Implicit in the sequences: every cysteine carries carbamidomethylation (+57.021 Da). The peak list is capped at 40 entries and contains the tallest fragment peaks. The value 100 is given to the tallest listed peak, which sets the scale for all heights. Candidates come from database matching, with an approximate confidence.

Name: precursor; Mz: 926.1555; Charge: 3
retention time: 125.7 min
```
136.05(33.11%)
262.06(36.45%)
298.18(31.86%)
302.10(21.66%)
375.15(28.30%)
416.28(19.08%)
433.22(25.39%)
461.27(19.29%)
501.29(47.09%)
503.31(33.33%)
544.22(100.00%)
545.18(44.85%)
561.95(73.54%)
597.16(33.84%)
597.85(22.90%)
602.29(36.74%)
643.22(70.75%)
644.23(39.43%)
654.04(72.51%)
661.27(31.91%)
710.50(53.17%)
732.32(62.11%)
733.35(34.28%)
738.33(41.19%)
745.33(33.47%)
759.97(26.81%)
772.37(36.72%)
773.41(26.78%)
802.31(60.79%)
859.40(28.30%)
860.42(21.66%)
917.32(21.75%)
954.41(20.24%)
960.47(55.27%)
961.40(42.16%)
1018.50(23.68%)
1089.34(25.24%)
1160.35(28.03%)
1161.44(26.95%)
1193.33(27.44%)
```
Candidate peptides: {"(+26)-VGDYTVAIGNPFGLGETVTSGIVSALGR": 0.40}
Precursor neutral mass: 2775.445 Da
What each peak is: {"136.05": "immonium Y", "298.18": "b3", "302.10": "y6^2", "416.28": "y4", "433.22": "a4", "461.27": "b4", "503.31": "y5", "544.22": "b5-H2O", "545.18": "b5-H2O M+1", "602.29": "y6", "643.22": "b6-H2O", "644.23": "b6-H2O M+1", "661.27": "b6", "732.32": "b7", "733.35": "b7 M+1", "772.37": "y8", "859.40": "y9", "960.47": "y10", "961.40": "y10 M+1"}

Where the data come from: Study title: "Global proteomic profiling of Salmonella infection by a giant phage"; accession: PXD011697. Organism(s): Salmonella phage SPN3US. Protein digestion was performed with trypsin. Measured on Orbitrap Fusion Lumos. The fragment scans are low resolution (about ±0.5 m/z).